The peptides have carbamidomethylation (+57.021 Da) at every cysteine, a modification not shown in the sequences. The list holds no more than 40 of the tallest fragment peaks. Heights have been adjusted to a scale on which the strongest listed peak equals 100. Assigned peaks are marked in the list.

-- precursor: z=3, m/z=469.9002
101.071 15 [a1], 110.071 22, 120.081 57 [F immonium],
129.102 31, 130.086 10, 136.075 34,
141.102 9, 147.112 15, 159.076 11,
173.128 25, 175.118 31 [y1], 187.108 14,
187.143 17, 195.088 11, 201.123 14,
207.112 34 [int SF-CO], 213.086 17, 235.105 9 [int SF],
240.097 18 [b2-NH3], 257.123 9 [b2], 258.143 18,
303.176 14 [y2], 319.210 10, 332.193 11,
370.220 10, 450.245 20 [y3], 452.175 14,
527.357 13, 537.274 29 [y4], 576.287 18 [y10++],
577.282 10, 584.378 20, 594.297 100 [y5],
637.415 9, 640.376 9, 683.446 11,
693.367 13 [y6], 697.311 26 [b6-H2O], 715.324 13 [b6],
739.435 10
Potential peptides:
* QQETLDVGSFQR | 0.99
PTMs: none; Theoretical neutral mass: 1406.6790 Da; Cleavages seen: 7 of 11; Order not fixed by the main ion series: E3-D6

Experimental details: Sample species: Homo sapiens. The sample: material: ejaculated spermatozoa. Digestion enzyme: trypsin. Precursors were fragmented using HCD.